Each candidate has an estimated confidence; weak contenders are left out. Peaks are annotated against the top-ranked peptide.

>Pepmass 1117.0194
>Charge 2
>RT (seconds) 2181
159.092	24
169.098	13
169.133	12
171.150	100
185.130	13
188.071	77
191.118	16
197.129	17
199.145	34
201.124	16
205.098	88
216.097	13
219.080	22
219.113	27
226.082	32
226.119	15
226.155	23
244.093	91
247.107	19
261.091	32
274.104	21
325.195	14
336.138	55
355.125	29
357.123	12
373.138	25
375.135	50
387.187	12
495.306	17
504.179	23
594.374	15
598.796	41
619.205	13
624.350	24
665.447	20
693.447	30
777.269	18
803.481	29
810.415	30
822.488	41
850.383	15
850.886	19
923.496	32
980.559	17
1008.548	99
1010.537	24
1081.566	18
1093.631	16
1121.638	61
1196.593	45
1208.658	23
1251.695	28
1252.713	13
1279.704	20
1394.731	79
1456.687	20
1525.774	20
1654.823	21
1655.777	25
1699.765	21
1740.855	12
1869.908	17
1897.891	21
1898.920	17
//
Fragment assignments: [(205.098, "y1 +W"), (336.138, "y2 +M"), (199.145, "b2 +VV"), (594.374, "b6"), (693.447, "b7 +V"), (822.488, "b8 +E"), (1008.548, "b10 +GE"), (1121.638, "b11 +I"), (1208.658, "b12 +S"), (1279.704, "b13 +A"), (1394.731, "b14 +D"), (1525.774, "b15 +M"), (1654.823, "b16 +E"), (1897.891, "b18 +NE"), (171.150, "a2"), (665.447, "a7"), (980.559, "a10"), (1869.908, "a18"), (274.104, "internal-SAD"), (355.125, "internal-ENE-H2O"), (357.123, "internal-MEN-H2O"), (373.138, "internal-ENE"), (375.135, "internal-MEN"), (387.187, "internal-GEIS"), (495.306, "internal-PARAV"), (504.179, "internal-MENE"), (624.350, "internal-PARAVE"), (159.092, "W immonium")]
Match: VVPARAVEGEISADMENEMW
Match confidence: 99%
Mods: none
Calculated monoisotopic mass: 2232.0191 Da
Backbone bonds with an ion: 13 of 19
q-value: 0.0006
Protein match: Putative Nitrite oxidoreductase, cytochrome c containing membrane subunit (NITMOv2_3640, A0A0K2GHE3)
Protein positions: 308-327
Protein's organism: Nitrospira moscoviensis
Observed mass: 2232.024 Da
Stretches of unproven order: P3-A6, G9-E10, N17-E18

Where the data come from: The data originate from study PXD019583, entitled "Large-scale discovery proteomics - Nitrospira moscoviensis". The sample under study is from Nitrospira moscoviensis. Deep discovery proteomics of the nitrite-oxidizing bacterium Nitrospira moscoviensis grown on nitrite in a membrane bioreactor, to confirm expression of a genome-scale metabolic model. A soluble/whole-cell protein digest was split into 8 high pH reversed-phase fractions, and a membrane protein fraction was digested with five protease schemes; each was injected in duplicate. Sample conditions: strain: M-1; genome: NZ_CP011801.1; material: cells; medium: NOB mineral salts medium with nitrite; setting: membrane bioreactor, steady state; extract: membrane protein fraction (DDM solubilised). The protein sample was treated with chymotrypsin for digestion. The mass spectrometer was Q Exactive.